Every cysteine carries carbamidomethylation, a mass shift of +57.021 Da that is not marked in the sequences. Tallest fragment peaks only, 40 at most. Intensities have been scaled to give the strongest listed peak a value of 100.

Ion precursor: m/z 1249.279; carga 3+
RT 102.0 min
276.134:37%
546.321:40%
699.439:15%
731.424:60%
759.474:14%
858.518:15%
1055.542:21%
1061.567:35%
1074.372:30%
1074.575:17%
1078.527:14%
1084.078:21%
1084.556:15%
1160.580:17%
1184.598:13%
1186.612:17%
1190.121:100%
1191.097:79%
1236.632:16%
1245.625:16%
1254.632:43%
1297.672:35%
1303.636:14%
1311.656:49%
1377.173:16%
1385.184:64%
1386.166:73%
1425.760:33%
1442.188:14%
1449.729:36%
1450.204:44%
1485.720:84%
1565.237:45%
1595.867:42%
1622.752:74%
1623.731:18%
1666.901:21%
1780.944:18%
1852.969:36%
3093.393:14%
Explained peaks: 1055.542 = y8 | 1184.598 = y9 +E | 1297.672 = y10 +L | 1425.760 = y11 +K | 1595.867 = y13 +GI | 1666.901 = y14 +A | 1780.944 = y15 +N | 1084.078 = y19++ | 1190.121 = y21++ +PD | 1254.632 = y22++ +E | 1311.656 = y23++ +N | 1385.184 = y24++ +F | 1449.729 = y25++ +E | 1565.237 = y27++ +CA | 1245.625 = y22-H2O++ | 276.134 = internal-FQ
Best match: LIFQNCAEFNEPDSEVANAGIKLENYFEELLK isolated at M+1
Reliability: leaning
Runners-up: LIFQN(deam)CAEFNEPDSEVANAGIKLENYFEELLK - doubtful
Source protein: Transcription intermediary factor 1-alpha (TRIM24, O15164); Protein's organism: Homo sapiens; Measured neutral mass: 3744.815 Da (M+1 peak)

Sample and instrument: The sample is from Homo sapiens. Conditions of this sample: strain: U2OS; treatment: hydroxyurea; time: 24 h; extract: His10-SUMO-2 conjugate purification (denaturing). Proteins were proteolysed with trypsin. Ions fragmented via HCD.